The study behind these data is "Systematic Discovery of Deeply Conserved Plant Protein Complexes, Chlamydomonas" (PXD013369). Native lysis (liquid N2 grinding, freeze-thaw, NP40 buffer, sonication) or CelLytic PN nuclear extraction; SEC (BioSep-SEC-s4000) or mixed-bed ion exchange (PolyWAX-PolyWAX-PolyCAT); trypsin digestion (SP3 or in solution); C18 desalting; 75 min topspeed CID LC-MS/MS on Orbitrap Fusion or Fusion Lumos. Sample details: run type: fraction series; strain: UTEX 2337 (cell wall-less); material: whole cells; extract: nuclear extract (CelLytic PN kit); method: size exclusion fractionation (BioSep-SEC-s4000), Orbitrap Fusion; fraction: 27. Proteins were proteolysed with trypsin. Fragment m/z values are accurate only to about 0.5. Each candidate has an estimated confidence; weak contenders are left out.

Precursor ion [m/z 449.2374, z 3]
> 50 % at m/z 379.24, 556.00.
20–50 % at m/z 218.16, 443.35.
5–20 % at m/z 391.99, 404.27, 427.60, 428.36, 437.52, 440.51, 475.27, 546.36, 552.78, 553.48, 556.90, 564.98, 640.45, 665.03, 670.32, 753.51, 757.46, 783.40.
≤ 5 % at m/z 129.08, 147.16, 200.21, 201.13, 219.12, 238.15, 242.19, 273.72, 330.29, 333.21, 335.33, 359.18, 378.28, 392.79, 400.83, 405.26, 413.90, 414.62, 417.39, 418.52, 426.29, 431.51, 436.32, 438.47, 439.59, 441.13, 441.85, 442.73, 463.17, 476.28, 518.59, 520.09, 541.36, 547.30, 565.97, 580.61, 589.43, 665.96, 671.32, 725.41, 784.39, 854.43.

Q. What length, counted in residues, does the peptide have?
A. 13 amino acid residues.

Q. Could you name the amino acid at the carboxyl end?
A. That is lysine (K).

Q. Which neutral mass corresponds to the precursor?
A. 1344.690 Da, the result of (m/z minus 1.00728) times 3.

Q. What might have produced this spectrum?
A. QLSDKDLAAADAK
How sure: 99%

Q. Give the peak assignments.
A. 556.00 is b11-H2O++, 443.35 is parent-H2O+++, 218.16 is y2, 475.27 is y5, 546.36 is y6, 564.98 is b11++, 552.78 is y11++, 404.27 is y4, 476.28 is y5 isotope, 273.72 is y6++, 547.30 is y6 isotope, 436.32 is b8++, 405.26 is y4 isotope, 147.16 is y1

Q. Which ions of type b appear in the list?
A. b8 and b11.

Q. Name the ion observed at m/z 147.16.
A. m/z 147.16 = y1; the last residue (K), charge 1+.

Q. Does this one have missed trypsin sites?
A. The number of missed sites is 1: after K5.